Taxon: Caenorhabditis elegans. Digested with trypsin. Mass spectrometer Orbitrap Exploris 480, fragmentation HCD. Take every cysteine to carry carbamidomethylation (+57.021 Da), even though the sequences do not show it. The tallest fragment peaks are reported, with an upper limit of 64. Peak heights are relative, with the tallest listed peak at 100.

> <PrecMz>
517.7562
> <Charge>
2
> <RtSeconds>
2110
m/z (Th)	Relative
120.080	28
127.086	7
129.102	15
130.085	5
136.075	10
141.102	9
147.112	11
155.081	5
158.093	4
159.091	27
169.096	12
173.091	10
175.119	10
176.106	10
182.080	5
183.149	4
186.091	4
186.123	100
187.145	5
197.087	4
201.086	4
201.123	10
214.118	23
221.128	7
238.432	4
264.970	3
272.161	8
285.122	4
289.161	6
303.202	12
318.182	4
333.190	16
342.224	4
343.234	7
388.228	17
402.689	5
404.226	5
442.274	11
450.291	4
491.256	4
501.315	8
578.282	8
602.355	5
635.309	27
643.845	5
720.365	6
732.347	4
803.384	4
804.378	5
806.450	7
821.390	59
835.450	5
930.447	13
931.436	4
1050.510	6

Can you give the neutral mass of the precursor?
A neutral mass of 1033.498 Da follows from (m/z − 1.00728) × 2.

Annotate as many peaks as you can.
147.112 = y1; 333.190 = y2; 404.226 = y3; 491.256 = y4; 578.282 = y5; 635.309 = y6; 821.390 = y7; 214.118 = b2; 129.102 = y1-18; 130.085 = y1-17; 803.384 = y7-18; 402.689 = y7-17(2+); 197.087 = b2-17; 186.123 = a2; 159.091 = imm. W

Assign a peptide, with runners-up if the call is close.
NVWGSSAWK [99%]

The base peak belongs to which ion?
The signal at m/z 186.123 corresponds to a2, namely the first 2 residues (NV), charge 1+, minus CO.

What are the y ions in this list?
y1, y2, y3, y4, y5, y6 and y7.

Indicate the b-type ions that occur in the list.
b2.

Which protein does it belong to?
beta-N-acetylhexosaminidase (hex-3, G5EDG9), residues 349 to 357.